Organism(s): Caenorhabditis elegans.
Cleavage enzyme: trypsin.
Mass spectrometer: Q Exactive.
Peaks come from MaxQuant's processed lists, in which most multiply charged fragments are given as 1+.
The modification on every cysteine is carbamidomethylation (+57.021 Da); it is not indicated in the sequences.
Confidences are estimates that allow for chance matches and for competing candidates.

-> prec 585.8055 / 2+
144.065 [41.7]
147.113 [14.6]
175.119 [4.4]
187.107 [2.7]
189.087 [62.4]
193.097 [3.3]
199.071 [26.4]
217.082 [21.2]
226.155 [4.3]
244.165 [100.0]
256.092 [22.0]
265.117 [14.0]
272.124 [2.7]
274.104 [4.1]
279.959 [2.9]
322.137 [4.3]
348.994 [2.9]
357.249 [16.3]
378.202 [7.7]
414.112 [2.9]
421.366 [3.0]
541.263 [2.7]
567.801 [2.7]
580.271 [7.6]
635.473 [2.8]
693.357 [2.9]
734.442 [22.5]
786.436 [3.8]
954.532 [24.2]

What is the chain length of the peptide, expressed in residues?
10 residues.

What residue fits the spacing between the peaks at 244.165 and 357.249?
The peaks are 113.084 apart, matching leucine or isoleucine (L/I) with residue mass 113.084.

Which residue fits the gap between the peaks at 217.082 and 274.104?
The gap is 57.022, which matches glycine (G), residue mass 57.021.

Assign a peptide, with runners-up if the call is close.
DTGYTYILPK
Reliability: firm
Lower-ranked matches: none

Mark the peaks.
y1 (147.113), a2 (189.087), b2-18 (199.071), b2 (217.082), y2-18 (226.155), y2 (244.165), b3-18 (256.092), internal YT (265.117), b3 (274.104), internal TGY (322.137), y3 (357.249), internal TYI (378.202), internal YTYI (541.263), y6 (734.442), y8 (954.532)

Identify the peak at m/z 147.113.
m/z 147.113: y1, the last residue (K), charge 1+.

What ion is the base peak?
m/z 244.165 = y2; the last 2 residues (PK), charge 1+.